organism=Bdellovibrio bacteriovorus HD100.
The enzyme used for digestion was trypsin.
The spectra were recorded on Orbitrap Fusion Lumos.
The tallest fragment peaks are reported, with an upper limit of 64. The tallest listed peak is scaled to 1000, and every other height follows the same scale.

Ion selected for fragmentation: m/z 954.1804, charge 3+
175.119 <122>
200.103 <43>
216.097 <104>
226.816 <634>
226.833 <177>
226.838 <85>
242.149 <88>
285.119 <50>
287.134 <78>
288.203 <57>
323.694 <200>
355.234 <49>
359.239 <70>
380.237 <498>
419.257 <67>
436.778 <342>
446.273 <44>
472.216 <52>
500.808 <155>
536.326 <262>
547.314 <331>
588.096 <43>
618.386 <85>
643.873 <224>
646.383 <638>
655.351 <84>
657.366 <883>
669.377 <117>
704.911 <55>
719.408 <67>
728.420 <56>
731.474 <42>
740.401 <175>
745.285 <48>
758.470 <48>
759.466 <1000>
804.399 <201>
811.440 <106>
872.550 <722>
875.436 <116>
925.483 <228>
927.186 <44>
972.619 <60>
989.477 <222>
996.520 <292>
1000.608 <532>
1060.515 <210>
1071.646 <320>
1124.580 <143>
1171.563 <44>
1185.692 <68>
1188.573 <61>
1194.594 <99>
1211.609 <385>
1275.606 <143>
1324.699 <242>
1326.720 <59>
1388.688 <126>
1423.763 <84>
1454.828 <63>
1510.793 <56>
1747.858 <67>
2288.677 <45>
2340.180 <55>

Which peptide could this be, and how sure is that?
[+304.2071]-NQVLLQANTSVLSQANAM[+15.9949]PNSALR
Reliability: 0.99

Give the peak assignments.
y1 (175.119), internal-QA (200.103), internal-NT (216.097), internal-LQ (242.149), internal-ANT (287.134), y2 (288.203), internal-LLQ (355.234), y3 (359.239), b1 (419.257), y4 (446.273), b2 (547.314), a3 (618.386), b3 (646.383), y6 (657.366), a4 (731.474), y7-CH4SO (740.401), b4 (759.466), y7 (804.399), y8-CH4SO (811.440), b5 (872.550), y8 (875.436), y9-CH4SO (925.483), a6 (972.619), y9 (989.477), y10-CH4SO (996.520), b6 (1000.608), y10 (1060.515), b7 (1071.646), y11-CH4SO (1124.580), b8 (1185.692), y11 (1188.573), y12-CH4SO (1211.609), y12 (1275.606), y13-CH4SO (1324.699), y13 (1388.688), y14-CH4SO (1423.763), b11-H2O (1454.828), y15-CH4SO (1510.793)

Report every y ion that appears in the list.
y1, y2, y3, y4, y6, y7, y8, y9, y10, y11, y12 and y13.